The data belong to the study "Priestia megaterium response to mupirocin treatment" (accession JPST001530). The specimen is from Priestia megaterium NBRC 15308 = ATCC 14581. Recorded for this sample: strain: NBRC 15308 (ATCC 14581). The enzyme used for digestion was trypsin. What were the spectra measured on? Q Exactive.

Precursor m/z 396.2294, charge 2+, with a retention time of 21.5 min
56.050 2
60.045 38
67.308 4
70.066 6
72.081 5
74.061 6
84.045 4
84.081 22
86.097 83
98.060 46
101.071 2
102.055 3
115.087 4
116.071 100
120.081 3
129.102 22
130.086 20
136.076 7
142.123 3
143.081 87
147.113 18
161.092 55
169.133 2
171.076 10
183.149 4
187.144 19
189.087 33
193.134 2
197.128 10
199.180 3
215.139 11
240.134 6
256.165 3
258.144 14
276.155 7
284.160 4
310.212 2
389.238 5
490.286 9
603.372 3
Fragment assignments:
- y1 +K, 147.11
- y2 +E, 276.16
- y3 +L, 389.24
- y4 +T, 490.29
- y5 +L, 603.37
- b2 +ST, 189.09
- y1-H2O, 129.10
- y1-NH3, 130.09
- y2-H2O, 258.14
- b2-H2O, 171.08
- b3-H2O, 284.16
- a1, 60.05
- a2, 161.09
- internal TL-CO, 187.14
- internal TL-H2O, 197.13
- internal TL, 215.14
- immonium T, 74.06
- immonium E-H2O, 84.05
- immonium K-NH3, 84.08
- immonium L/I, 86.10
- immonium E, 102.06
Sequences that fit: {"STLTLEK": "99%"}
Mods: none | Calculated monoisotopic mass: 790.4436 Da | Precursor mass error: +0.8 ppm | Bonds covered: 5 of 6 | Protein match: D-3-phosphoglycerate dehydrogenase (BG04_4795, A0A0B6AKI6) | Protein positions: 2-8 | Measured neutral mass: 790.444 Da | Residues whose order the peaks leave open: S1-T2